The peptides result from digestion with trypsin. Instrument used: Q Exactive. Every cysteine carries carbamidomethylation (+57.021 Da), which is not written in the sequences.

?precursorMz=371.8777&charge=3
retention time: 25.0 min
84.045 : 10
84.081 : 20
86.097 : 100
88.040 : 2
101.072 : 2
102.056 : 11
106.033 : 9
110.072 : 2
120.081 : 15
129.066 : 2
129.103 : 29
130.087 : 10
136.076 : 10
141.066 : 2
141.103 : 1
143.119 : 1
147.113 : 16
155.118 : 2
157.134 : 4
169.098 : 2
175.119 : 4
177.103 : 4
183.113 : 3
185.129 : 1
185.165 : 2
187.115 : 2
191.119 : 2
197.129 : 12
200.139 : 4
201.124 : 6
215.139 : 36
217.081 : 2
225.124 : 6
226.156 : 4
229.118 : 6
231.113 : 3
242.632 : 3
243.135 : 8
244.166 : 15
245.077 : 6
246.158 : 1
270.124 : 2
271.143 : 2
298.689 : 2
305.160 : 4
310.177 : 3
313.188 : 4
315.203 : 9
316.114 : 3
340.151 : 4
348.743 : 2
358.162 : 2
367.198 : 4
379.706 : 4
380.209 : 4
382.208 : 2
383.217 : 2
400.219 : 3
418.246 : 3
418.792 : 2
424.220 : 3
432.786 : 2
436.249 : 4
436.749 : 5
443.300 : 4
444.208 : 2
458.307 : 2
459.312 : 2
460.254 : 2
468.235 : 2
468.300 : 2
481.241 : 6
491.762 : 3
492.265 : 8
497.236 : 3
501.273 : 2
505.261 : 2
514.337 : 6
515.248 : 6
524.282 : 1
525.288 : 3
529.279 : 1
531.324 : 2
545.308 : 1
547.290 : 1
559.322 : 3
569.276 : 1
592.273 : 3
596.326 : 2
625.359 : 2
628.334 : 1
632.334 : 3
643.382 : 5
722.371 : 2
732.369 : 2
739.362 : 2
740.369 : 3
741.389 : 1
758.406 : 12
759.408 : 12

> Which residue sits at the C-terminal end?
K = lysine.

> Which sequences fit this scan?
LELDAEKAPK
Match probability: 98%
Next best: -

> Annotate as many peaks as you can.
147.113 → y1
244.166 → y2
315.203 → y3
443.300 → y4
643.382 → y6
758.406 → y7
379.706 → y7 2+
436.249 → y8 2+
243.135 → b2
129.103 → y1-H2O
130.087 → y1-NH3
226.156 → y2-H2O
313.188 → y6-H2O 2+
491.762 → y9-H2O 2+
225.124 → b2-H2O
215.139 → a2
141.103 → int(AP-CO)
169.098 → int(AP)
200.139 → int(KA)
201.124 → int(LD-CO)
229.118 → int(LD)
316.114 → int(DAE)
340.151 → int(ELD-H2O)
358.162 → int(ELD)
400.219 → int(AEKA)
444.208 → int(DAEK)
84.045 → immonium E-H2O
84.081 → immonium K-NH3
86.097 → immonium L/I
88.040 → immonium D
102.056 → immonium E
436.749 → y8 2+ isotope

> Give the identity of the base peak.
Peak m/z 86.097 -> immonium L/I: the immonium ion of leucine or isoleucine.